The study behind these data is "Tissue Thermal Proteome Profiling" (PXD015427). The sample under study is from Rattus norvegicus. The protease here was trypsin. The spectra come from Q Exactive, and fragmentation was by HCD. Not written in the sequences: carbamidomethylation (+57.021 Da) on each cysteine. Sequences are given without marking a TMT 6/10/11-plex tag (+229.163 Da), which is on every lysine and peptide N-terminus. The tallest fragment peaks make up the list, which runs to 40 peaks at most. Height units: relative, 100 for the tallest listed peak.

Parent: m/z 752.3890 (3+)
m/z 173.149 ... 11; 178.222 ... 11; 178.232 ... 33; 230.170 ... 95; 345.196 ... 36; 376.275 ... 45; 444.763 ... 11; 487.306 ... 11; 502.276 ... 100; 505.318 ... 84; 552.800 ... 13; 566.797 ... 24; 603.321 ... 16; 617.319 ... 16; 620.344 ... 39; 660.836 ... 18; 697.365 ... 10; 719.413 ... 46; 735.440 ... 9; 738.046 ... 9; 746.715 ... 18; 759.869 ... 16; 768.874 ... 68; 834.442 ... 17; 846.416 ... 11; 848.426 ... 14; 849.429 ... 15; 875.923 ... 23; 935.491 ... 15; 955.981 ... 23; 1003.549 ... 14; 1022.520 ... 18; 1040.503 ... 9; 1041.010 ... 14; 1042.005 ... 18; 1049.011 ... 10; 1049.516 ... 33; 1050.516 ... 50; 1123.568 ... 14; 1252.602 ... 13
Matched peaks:
376.275 y1
505.318 y2
620.344 y3
719.413 y4
834.442 y5
935.491 y6
1022.520 y7
1123.568 y8
1252.602 y9
955.981 y13++
345.196 b1
444.763 b4++
1003.549 b5
502.276 b5++
566.797 b6++
617.319 b7++
660.836 b8++
768.874 b10++
875.923 b12++
487.306 y2-H2O
603.321 y3-NH3
759.869 b10-H2O++
746.715 p-NH3+++
230.170 intact tag
Proposed peptide: DGKEDETSTDVDEK
Assignment confidence: firm
Molecular formula: C85[13C]12H158N19[15N]3O38
Calculated mass: 2254.1421 Da
Matched intensity: 74%
Backbone bonds with an ion: 11 of 13
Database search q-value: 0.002
Species: Rattus norvegicus
Precursor neutral mass: 2254.145 Da